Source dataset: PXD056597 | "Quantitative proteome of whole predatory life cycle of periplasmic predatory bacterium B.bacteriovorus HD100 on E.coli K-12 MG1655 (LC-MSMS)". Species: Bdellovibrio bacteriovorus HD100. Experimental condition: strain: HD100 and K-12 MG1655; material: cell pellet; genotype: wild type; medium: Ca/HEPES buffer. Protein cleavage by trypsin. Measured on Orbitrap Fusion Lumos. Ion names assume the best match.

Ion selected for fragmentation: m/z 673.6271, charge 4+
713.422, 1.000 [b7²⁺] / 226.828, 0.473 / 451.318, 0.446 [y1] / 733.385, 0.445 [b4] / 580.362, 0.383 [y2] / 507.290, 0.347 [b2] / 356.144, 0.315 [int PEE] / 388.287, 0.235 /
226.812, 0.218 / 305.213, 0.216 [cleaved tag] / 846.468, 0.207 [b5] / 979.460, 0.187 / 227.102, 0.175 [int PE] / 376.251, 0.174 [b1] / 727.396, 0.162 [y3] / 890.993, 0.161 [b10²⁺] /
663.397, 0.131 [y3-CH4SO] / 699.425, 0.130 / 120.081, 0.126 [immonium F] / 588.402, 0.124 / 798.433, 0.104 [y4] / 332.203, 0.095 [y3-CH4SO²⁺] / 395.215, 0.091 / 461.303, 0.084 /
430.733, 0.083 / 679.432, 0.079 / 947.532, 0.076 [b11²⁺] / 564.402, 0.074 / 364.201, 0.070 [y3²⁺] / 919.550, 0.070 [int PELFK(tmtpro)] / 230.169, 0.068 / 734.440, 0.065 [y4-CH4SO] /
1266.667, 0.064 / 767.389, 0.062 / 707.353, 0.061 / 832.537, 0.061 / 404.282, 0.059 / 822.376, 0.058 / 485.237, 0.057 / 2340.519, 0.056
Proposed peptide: (tmtpro)-AMPELFK(tmtpro)PEEIAM(ox)EK(tmtpro), probability 99%
Calculated mass: 2690.4845 Da | Explained intensity: 67% | Cleavages seen: 10 of 14 | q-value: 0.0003 | Protein match: Putative inactivated Zn-dependent peptidase, PMBA ortholog (pmbA, Q6MPA0) | Protein positions: 107-121 | Protein's organism: Bdellovibrio bacteriovorus